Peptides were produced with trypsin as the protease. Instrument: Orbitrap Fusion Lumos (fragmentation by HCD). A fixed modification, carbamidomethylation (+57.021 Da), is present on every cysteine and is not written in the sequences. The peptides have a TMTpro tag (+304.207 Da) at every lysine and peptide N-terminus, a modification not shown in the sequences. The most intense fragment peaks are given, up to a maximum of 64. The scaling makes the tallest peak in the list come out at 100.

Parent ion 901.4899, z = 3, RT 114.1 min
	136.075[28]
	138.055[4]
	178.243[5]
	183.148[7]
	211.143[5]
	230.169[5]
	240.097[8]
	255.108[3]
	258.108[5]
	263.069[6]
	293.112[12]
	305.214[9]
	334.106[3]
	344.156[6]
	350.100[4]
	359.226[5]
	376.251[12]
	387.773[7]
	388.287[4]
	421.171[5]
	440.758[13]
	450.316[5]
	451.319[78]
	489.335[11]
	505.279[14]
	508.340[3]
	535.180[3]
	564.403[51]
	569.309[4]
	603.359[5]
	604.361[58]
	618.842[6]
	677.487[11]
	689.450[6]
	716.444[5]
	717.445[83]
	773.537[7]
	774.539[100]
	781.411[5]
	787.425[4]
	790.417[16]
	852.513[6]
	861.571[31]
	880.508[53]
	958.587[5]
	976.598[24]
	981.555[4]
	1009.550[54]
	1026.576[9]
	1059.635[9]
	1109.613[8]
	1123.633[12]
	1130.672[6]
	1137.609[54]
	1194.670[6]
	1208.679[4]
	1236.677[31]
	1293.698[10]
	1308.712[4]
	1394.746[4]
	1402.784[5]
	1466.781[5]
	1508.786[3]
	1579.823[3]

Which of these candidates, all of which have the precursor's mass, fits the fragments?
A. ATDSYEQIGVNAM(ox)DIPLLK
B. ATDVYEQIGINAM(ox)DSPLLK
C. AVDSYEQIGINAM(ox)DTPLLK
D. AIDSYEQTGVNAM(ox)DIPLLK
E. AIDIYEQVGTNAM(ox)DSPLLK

E; AIDIYEQVGTNAM(ox)DSPLLK. Count of matched b and y ions: 6 for A, 14 for B, 7 for C, 8 for D and 23 for E.

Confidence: confident, 99%
Peak assignments:
m/z 136.08: Imm-Y
m/z 183.15: int. PL-28
m/z 211.14: int. PL
m/z 240.10: int. EQ-18
m/z 258.11: int. EQ
m/z 263.07: int. M(ox)D
m/z 293.11: int. YE
m/z 305.21: whole tag
m/z 334.11: int. AM(ox)D
m/z 344.16: int. GTNA
m/z 350.10: int. M(ox)DS
m/z 376.25: b1
m/z 387.77: y4^2
m/z 421.17: int. YEQ
m/z 451.32: y1
m/z 489.34: b2
m/z 564.40: y2
m/z 604.36: b3
m/z 677.49: y3
m/z 689.45: a4
m/z 717.45: b4
m/z 774.54: y4
m/z 852.51: a5
m/z 861.57: y5
m/z 880.51: b5
m/z 958.59: y6-18
m/z 976.60: y6
m/z 981.56: a6
m/z 1009.55: b6
m/z 1059.64: y7-64
m/z 1109.61: a7
m/z 1123.63: y7
m/z 1130.67: y8-64
m/z 1137.61: b7
m/z 1194.67: y8
m/z 1208.68: a8
m/z 1236.68: b8
m/z 1293.70: b9
m/z 1308.71: y9
m/z 1394.75: b10
m/z 1402.78: y11-64
m/z 1466.78: y11
m/z 1508.79: b11
m/z 1579.82: b12